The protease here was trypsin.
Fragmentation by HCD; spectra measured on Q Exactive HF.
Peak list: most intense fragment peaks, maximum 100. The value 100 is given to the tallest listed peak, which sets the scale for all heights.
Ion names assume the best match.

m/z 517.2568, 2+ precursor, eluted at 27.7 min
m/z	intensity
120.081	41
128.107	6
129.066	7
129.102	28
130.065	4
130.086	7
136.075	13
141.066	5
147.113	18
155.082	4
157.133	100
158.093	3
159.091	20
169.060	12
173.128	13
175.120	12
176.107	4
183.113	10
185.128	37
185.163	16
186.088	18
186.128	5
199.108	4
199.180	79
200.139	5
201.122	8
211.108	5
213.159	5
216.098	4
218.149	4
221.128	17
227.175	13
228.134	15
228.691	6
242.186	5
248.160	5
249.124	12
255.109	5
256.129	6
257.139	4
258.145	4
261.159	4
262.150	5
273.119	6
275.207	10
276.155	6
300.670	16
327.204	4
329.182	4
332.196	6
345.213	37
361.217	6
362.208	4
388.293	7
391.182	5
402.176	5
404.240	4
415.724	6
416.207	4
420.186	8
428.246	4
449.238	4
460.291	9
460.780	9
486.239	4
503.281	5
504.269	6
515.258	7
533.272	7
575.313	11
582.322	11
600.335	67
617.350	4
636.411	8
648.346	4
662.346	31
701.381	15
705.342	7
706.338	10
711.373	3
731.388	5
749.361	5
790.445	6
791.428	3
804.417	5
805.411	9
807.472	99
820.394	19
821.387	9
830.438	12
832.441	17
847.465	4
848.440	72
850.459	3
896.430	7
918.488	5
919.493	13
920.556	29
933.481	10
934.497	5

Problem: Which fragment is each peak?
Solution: 175.120 -> y1; 262.150 -> y2; 361.217 -> y3; 460.291 -> y4; 575.313 -> y5; 662.346 -> y6; 848.440 -> y7; 186.088 -> b2; 416.207 -> y7-NH3++; 169.060 -> b2-NH3; 158.093 -> a2; 159.091 -> imm(W)

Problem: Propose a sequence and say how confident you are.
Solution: GQWSDVVSR (0.99)